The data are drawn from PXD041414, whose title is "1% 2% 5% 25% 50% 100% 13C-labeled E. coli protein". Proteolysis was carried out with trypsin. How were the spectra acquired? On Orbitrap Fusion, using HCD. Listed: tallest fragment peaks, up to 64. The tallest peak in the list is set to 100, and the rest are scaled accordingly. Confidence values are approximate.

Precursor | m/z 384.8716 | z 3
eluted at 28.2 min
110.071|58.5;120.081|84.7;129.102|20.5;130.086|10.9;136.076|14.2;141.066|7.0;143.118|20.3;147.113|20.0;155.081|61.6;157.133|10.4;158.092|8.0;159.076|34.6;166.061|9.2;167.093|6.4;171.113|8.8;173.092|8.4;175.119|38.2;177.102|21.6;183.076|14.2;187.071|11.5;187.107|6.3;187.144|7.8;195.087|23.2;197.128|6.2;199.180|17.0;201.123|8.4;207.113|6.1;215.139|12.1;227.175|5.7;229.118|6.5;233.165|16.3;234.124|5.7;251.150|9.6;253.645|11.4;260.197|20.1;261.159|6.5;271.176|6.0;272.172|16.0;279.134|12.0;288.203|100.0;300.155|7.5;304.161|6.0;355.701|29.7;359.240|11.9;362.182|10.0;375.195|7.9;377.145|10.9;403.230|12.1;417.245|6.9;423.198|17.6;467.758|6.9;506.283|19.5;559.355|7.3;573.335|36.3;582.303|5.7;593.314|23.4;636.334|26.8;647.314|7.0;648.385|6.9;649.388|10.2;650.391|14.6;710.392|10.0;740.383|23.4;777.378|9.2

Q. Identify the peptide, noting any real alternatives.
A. EAEIHGIDLR
Chance of being right: 99%
Other candidates: none in contention

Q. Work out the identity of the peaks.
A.
imm(H) 110.071
y1-NH3 158.092
a2 173.092
y1 175.119
b2-H2O 183.076
y2-NH3 271.176
y2 288.203
y6++ 355.701
y3 403.230
internal-HGID 423.198
y8-H2O++ 467.758
y5 573.335
y6 710.392

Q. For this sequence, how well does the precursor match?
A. We calculate m/z 384.8718, so the error is -0.4 ppm.

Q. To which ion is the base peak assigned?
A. Peak m/z 288.203 -> y2: the last 2 residues (LR), charge 1+.

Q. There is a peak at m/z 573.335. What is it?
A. m/z: 573.335 | Ion: y5 | Description: the last 5 residues (GIDLR), charge 1+

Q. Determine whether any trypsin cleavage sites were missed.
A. No missed cleavages.